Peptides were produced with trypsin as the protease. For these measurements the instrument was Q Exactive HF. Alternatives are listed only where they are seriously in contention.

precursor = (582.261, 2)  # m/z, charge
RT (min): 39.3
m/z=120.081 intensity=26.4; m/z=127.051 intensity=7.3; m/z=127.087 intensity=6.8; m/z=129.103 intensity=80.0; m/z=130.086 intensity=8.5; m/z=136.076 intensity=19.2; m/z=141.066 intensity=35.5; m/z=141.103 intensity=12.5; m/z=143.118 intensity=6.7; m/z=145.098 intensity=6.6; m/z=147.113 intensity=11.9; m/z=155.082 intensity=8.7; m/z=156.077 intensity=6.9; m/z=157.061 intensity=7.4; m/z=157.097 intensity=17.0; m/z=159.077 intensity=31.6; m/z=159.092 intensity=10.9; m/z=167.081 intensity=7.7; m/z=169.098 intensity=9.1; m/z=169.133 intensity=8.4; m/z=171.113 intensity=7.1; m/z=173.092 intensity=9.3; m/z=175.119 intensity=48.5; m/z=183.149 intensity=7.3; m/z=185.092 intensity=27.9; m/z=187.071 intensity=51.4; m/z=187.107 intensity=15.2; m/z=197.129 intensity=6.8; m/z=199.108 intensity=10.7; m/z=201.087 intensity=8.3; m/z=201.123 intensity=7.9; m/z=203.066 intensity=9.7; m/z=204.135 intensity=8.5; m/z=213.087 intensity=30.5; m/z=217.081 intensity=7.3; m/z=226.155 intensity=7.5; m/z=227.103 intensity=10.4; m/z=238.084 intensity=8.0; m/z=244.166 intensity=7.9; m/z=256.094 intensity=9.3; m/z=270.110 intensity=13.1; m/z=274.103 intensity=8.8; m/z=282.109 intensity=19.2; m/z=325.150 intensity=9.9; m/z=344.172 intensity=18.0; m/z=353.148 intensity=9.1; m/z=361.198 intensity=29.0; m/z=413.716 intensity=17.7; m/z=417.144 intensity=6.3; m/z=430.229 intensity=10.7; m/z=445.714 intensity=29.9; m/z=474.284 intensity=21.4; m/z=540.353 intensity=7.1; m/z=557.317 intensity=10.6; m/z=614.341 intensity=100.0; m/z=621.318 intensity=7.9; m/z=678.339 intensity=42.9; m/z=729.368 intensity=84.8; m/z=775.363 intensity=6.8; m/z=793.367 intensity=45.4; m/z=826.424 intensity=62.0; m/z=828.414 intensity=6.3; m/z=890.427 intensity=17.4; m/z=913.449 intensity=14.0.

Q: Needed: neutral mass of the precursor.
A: Subtract 1.00728 from the m/z and multiply the result by 2: 1162.507 Da.

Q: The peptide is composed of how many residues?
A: 10 residues long.

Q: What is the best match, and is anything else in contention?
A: ADSPDGM[Oxidation]IWR (very strong)

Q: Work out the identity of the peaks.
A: y1 at 175.119 | y2 at 361.198 | y3 at 474.284 | y4 at 621.318 | y5 at 678.339 | y6 at 793.367 | y7 at 890.427 | y7²⁺ at 445.714 | b2 at 187.071 | b3 at 274.103 | y2-NH3 at 344.172 | y4-CH4SO at 557.317 | y5-CH4SO at 614.341 | y6-CH4SO at 729.368 | y6-H2O at 775.363 | y7-CH4SO at 826.424 | y7-CH4SO²⁺ at 413.716 | y8-CH4SO at 913.449 | b3-H2O at 256.094 | b4-H2O at 353.148 | a2 at 159.077 | int. PDG at 270.110 | int. PDGM[Oxidation] at 417.144 | immonium W at 159.092

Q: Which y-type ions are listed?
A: y1, y2, y3, y4, y5, y6 and y7.

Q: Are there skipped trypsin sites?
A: No.

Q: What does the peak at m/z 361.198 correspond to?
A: Identity of m/z 361.198: y2 - the last 2 residues (WR), charge 1+.